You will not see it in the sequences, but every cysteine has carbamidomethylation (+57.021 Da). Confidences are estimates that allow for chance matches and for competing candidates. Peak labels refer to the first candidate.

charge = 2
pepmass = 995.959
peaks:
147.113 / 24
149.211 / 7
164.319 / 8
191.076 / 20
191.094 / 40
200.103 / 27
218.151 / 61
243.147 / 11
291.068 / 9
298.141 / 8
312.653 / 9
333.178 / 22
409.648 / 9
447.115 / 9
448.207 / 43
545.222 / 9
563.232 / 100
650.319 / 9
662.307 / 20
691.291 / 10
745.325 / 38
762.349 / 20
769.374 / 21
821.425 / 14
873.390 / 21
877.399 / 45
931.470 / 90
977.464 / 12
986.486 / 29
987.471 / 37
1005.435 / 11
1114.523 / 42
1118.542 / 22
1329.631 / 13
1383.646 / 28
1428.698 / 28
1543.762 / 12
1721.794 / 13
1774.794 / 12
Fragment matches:
| m/z | ion |
|---|---|
| 147.11 | y1 |
| 200.10 | b3 |
| 218.15 | y2 |
| 333.18 | y3 |
| 448.21 | y4 |
| 545.22 | y5-H2O |
| 563.23 | y5 |
| 662.31 | y6 |
| 745.33 | b8 |
| 873.39 | b9 |
| 877.40 | y8 |
| 986.49 | b10 |
| 1005.44 | y9 |
| 1114.52 | b11 |
| 1118.54 | y10 |
| 1329.63 | b13 |
| 1383.65 | y12 |
| 1428.70 | b14 |
| 1774.79 | y16-NH3 |
Proposed sequence: GAAASSYHQLQSQVN(deam)DDAK
Confidence: 99%
Chemical formula: C82H127N25O33; Theoretical neutral mass: 1989.9028 Da; Explained intensity: 62%; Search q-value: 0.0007; Source protein: ESAT-6-like protein (SRIMR7_10670, A0ABY3YXV3); Location: 35-53; Stretches of unproven order: G1-A3, A4-Y7, S12-Q13

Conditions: Species of origin: Streptomyces rimosus subsp. rimosus. Digestion: trypsin. Acquisition instrument: Q Exactive HF. The peak lists were processed by MaxQuant, which moves fragments of known charge to their 1+ m/z.